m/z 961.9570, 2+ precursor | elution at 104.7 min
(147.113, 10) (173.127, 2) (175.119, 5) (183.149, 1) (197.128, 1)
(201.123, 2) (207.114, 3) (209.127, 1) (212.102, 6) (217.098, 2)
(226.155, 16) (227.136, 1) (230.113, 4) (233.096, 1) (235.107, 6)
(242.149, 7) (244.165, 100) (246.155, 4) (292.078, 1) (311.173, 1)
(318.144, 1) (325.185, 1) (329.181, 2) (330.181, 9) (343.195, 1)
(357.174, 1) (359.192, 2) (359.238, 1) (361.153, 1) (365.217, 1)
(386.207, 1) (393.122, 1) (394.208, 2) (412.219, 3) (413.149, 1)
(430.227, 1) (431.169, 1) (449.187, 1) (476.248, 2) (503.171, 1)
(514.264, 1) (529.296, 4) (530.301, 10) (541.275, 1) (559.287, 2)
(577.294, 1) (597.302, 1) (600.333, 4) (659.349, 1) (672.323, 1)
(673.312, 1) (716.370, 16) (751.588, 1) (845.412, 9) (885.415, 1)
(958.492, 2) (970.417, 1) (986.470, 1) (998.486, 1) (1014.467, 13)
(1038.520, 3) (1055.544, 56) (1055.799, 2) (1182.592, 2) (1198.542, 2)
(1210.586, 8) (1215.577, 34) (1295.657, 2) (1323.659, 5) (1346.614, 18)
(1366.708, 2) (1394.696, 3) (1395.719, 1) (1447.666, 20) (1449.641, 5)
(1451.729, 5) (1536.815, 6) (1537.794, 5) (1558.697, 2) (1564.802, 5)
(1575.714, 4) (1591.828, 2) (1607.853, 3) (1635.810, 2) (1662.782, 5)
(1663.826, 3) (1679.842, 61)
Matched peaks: {"y1": 175.119, "y2": 246.155, "y3": 359.238, "y5": 530.301, "y6": 659.349, "y7": 716.370, "y8": 845.412, "y9": 958.492, "y10": 1055.544, "y11": 1215.577, "y12": 1346.614, "y13": 1447.666, "y14": 1575.714, "b2": 235.107, "b4": 476.248, "b5": 577.294, "y10-NH3": 1038.520, "y11-NH3": 1198.542, "y14-NH3": 1558.697, "b2-H2O": 217.098, "b3-H2O": 330.181, "b5-H2O": 559.287, "a2": 207.114, "internal-IQT-H2O": 325.185, "internal-SIQ": 329.181, "internal-IQT": 343.195, "internal-QTM": 361.153, "internal-TMC[+57.0215]": 393.122, "internal-SIQT": 430.227}
Candidate: FSIQTMC[+57.0215]PIEGEGNIAR 99%
Mods: carbamidomethylation on C7; Formula: C81H131N23O27S2; Theoretical neutral mass: 1921.9026 Da; Error: -1.6 ppm; Explained intensity: 40%; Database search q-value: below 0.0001; From protein: Aminoacyl tRNA synthase complex-interacting multifunctional protein 2 (AIMP2, Q13155); Species: Homo sapiens

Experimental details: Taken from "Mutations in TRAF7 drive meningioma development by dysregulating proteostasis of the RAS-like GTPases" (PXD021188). The sample comes from Homo sapiens. Recorded for this sample: material: primary meningeal cells; extract: tryptic digest, total proteome. The peptides result from digestion with trypsin. The instrument was Q Exactive HF.